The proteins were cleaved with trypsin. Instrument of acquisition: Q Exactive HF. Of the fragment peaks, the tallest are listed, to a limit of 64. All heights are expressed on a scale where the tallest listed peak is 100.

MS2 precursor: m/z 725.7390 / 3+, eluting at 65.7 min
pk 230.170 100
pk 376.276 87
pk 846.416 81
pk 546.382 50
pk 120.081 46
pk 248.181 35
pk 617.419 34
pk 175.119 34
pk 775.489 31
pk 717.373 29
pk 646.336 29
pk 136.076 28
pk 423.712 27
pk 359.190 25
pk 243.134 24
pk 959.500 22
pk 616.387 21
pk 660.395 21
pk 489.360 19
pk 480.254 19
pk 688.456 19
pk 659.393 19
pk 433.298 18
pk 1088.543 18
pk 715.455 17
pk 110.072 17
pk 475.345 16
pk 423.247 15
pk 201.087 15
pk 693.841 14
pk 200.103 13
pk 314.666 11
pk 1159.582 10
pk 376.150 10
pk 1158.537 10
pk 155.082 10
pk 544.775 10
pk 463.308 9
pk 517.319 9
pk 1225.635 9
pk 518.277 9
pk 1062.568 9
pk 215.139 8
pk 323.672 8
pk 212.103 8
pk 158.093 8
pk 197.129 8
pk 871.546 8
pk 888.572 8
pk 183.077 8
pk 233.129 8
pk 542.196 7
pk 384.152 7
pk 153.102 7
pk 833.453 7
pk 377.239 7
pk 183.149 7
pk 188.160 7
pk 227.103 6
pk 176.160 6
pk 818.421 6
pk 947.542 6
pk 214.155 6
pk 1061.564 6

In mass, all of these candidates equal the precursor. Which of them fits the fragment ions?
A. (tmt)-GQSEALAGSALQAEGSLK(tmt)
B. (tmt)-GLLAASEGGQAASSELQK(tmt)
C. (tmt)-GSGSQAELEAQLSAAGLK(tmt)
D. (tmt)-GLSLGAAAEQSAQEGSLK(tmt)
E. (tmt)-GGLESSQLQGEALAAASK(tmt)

(tmt)-GSGSQAELEAQLSAAGLK(tmt) (C). Number of matched b and y ions: 2 for A, 3 for B, 14 for C, 2 for D and 2 for E.

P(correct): 99%
Peak assignments: int. AAG (200.103); cleaved tag (230.170); y1 (376.276); y2 (489.360); b4 (518.277); y3 (546.382); y4 (617.419); b5 (646.336); y5 (688.456); b6 (717.373); y6 (775.489); a7 (818.421); b7 (846.416); y7-NH3 (871.546); y7 (888.572); b8 (959.500); b9 (1088.543); b10 (1159.582)